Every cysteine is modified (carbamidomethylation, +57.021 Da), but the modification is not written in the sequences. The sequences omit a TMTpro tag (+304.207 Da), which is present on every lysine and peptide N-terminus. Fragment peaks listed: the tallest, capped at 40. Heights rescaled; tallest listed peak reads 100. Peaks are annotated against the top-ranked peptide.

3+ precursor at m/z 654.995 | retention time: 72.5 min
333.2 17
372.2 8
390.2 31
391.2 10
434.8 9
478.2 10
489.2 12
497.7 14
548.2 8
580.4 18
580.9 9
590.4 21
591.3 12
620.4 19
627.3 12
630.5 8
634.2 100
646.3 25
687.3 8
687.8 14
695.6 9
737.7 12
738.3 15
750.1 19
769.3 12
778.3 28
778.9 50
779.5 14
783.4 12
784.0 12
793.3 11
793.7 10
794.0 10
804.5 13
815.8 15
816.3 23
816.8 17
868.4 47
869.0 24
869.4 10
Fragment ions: 333.2 y3, 390.2 y4, 489.2 y5, 590.4 y6, 804.5 y8, 548.2 y11++, 769.3 b4, 868.4 b5, 580.4 b8++, 687.8 b10++, 738.3 b11++, 815.8 b13++, 372.2 y4-H2O, 778.9 b12-H2O++, 391.2 y4 isotope
Likeliest peptide: DAYDVSGFDVTVGGTR - strong, 90%
Chemical formula: C79[13C]7H132N20[15N]2O30; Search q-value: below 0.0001; Protein: Spore coat protein A (KY5_6301, A0A291QHW4); Protein's organism: Streptomyces formicae

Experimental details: The sample is from Streptomyces formicae. The sample: material: whole-cell biomass; medium: SFM agar; time: 5 days growth. The protein sample was treated with trypsin for digestion. Fragment spectra were generated by CID and measured on Orbitrap Eclipse. Fragment tolerance: 0.5 m/z.